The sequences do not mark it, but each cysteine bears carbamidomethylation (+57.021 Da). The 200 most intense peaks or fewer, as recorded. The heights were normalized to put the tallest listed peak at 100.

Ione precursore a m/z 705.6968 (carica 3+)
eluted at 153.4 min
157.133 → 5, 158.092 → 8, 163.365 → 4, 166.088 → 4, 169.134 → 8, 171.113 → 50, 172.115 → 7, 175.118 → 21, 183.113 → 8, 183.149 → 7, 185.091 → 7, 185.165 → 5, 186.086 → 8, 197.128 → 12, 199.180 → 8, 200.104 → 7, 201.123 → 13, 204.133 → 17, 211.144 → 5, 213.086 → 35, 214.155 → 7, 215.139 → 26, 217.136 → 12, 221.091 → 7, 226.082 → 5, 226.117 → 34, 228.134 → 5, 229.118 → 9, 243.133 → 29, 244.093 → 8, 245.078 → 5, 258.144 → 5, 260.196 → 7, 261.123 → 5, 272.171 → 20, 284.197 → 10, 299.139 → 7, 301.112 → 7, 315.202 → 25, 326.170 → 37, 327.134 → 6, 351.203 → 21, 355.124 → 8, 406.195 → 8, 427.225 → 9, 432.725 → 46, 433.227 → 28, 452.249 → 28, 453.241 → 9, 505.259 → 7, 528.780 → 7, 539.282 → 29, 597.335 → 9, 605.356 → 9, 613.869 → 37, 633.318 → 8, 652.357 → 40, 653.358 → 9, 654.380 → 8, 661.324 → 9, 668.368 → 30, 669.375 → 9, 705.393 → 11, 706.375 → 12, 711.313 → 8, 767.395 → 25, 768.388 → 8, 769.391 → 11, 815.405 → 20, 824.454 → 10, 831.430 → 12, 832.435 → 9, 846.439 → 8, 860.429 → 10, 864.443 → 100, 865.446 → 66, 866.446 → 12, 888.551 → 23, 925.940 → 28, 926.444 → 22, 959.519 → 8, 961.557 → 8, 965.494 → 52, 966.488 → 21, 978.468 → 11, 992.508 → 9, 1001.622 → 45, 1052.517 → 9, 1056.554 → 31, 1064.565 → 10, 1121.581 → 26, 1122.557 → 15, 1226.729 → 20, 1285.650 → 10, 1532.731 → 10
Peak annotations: 204.133 y2 +GK, 351.203 y3 +F, 452.249 y4 +T, 539.282 y5 +S, 767.395 y7 +DL, 864.443 y8 +P, 432.725 y8++, 965.494 y9 +T, 1064.565 y10 +V, 1121.581 y11 +G, 171.113 b2 +VA, 284.197 b3 +L, 597.335 b7, 668.368 b8 +A, 831.430 b9 +Y, 846.439 y8-H2O, 186.086 internal GGA, 228.134 internal LGG, 258.144 internal GVT, 326.170 internal PDL, 172.115 b2 M+1, 433.227 y8++ M+1, 669.375 b8 M+1, 832.435 b9 M+1, 865.446 y8 M+1, 866.446 y8 M+2
Putative peptide: VALGGAQAYYGVTPDLSTFGK
Reliability: high, 99%
Not ruled out: none
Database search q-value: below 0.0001; Protein match: Glutamate-1-semialdehyde 2,1-aminomutase (hemL, P48247); Species: Pseudomonas aeruginosa; Order not shown by the fragments: V1-A2, G4-Q7, D15-L16, G20-K21

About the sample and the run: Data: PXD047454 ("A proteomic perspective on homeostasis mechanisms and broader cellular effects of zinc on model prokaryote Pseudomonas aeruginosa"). Taxon: Pseudomonas aeruginosa PAO1. Recorded for this sample: material: cells; medium: M9 minimal medium; time: 16 h (mid-log phase). The peptides come from proteins digested with trypsin. Measurements were performed with Q Exactive as the instrument.